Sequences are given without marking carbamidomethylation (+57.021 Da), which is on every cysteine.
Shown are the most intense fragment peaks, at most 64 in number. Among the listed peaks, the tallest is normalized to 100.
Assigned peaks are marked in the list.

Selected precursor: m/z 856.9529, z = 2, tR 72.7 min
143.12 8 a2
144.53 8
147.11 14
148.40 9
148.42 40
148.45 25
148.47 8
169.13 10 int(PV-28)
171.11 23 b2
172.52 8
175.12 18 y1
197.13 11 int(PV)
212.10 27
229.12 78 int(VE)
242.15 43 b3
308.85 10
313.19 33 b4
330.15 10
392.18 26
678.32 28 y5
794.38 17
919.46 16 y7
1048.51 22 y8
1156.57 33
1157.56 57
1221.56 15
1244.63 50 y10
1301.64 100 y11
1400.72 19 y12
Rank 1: AVAAVGPVEQLPEYNR (secure, 99%)
Chemical formula: C76H121N21O24
Monoisotopic mass: 1711.8893 Da
Mass error: +1.1 ppm
Bond coverage: 9 of 15
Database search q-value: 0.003
Protein: Mitochondrial-processing peptidase subunit beta (g.26414, A0A1B6GLP2)
Location: 448-463
Neutral mass: 1711.891 Da

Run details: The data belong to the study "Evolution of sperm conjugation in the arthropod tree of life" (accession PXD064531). The sample: organism: Cuerna striata; material: spermatostyles (pooled from several males); extract: SDS-PAGE gel slice, in-gel tryptic digest; fraction: gel slice 3. The digestion used trypsin. Mass spectrometer used: Orbitrap Fusion Lumos.